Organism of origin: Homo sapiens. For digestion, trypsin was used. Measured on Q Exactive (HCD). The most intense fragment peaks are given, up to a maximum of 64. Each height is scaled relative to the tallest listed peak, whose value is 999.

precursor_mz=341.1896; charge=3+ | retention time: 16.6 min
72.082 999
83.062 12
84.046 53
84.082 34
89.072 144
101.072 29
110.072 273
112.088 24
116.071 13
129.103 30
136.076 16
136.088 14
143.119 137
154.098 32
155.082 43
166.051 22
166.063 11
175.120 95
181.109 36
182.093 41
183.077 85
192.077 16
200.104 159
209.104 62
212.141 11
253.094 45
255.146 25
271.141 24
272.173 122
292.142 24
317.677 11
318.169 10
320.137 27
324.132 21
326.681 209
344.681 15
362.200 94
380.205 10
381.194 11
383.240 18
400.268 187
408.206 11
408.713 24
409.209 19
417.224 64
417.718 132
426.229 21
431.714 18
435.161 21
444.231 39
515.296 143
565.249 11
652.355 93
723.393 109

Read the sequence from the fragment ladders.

For the precursor at m/z 341.1896 in charge state 3+, the neutral mass is 1020.547 Da.

y fragments, read from the C-terminus, starting with one water and one proton (19.018):
y1 175.120: +156.102 = R
y2 272.173: +97.053 = P
y3 400.268: +128.095 = K
y4 515.296: +115.028 = D
y5 652.355: +137.059 = H
y6 723.393: +71.038 = A
Final y -> MH+: 298.16 = a gap, not read here

These singly charged ions give only part of the sequence: (298.16 Da)AHDKPR.

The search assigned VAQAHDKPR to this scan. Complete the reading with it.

298.16 Da is VAQ, whose residues add up to 298.164.
Peptide mass: 1020.546 Da (calculated).

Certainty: 99%
Fragment matches:
72.082: imm. V
84.046: imm. Q-NH3
84.082: imm. K-NH3
101.072: imm. Q
110.072: imm. H
112.088: imm. R-NH3
143.119: a2+
175.120: y1+
181.109: internal AH-CO
200.104: internal AQ
209.104: internal AH
253.094: internal HD
255.146: y2-NH3+
271.141: internal AQA
272.173: y2+
317.677: y5-H2O++
318.169: y5-NH3++
324.132: internal AHD
326.681: y5++
362.200: y6++
383.240: y3-NH3+
400.268: y3+
417.224: y7-H2O++
417.718: y7-NH3++
426.229: y7++
515.296: y4+
652.355: y5+
723.393: y6+